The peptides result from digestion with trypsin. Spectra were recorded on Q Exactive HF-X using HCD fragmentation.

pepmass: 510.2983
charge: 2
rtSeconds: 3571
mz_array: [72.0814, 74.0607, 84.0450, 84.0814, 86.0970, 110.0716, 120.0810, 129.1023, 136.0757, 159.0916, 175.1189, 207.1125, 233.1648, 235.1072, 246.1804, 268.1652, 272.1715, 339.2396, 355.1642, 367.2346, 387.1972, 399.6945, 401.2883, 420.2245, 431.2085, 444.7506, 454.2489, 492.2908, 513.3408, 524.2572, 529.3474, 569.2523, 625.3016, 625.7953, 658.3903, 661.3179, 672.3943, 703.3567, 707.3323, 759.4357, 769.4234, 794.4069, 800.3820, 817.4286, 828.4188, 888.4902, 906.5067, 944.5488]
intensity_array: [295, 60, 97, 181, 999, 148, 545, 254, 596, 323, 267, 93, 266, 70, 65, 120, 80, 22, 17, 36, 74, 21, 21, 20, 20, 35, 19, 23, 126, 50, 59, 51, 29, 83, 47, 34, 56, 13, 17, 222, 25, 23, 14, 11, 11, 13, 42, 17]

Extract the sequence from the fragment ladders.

Since the precursor at m/z 510.2983 has charge 2+, its neutral mass is 1018.582 Da.

y ladder (C-terminus first), start = water + proton (19.018):
y1 175.1189: +156.1011 = R
y3 401.2883: +226.1694 = a mass that would fit L/I + L/I
y4 529.3474: +128.0591 = Q
y5 658.3903: +129.0429 = E
y6 759.4357: +101.0454 = T
y7 906.5067: +147.0710 = F
What is left from the last y ion to MH+: 113.08 = L/I

Partial sequence: LFTEQ<gap 226.1694>R. Mass does not tell L from I, so L stands for either.

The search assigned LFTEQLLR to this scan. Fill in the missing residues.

LL accounts for the 226.1694 gap (calc. 226.168).
Its calculated mass is 1018.581 Da, and the precursor gives 1018.582.

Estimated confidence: confident, 99%
Peak labels:
immonium L/I 86.0970
immonium F 120.0810
y1 175.1189
a2 233.1648
y6 759.4357
immonium E-H2O 84.0450
immonium T 74.0607
y4 529.3474
y5 658.3903
y7 906.5067
y7-H2O 2+ 444.7506
y3 401.2883
y7-H2O 888.4902